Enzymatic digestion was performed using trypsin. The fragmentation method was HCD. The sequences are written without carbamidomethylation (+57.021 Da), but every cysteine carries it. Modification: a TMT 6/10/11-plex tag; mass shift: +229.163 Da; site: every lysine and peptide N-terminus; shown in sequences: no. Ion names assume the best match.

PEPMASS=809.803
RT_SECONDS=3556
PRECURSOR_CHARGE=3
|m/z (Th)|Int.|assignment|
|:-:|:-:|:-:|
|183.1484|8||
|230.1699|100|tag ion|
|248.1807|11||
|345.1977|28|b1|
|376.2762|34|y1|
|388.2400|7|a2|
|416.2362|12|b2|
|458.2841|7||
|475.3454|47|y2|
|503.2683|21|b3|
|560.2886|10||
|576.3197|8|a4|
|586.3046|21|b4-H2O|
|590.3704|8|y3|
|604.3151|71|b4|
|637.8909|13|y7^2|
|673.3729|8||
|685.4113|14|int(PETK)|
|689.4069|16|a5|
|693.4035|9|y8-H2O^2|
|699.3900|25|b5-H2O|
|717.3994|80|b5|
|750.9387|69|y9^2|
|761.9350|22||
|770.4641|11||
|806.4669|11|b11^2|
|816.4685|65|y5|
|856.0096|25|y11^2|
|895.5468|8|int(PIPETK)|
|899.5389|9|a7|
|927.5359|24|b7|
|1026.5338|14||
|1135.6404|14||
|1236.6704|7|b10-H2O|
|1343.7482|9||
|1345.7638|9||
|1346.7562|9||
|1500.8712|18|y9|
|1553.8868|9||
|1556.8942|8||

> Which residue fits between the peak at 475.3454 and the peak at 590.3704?
Subtraction gives 115.0250, which matches the residue mass of aspartate (D) (115.0269).

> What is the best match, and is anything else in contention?
1. DASTIPIPETKPEDVK (99%)

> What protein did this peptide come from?
High mobility group nucleosome-binding domain-containing protein 5 (Hmgn5, Q9JL35, Mus musculus), residues 54 to 69.

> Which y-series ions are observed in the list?
y1, y2, y3, y5, y7, y9 and y11.

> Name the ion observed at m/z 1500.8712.
That peak, m/z 1500.8712, is y9: the last 9 residues (PETKPEDVK), charge 1+.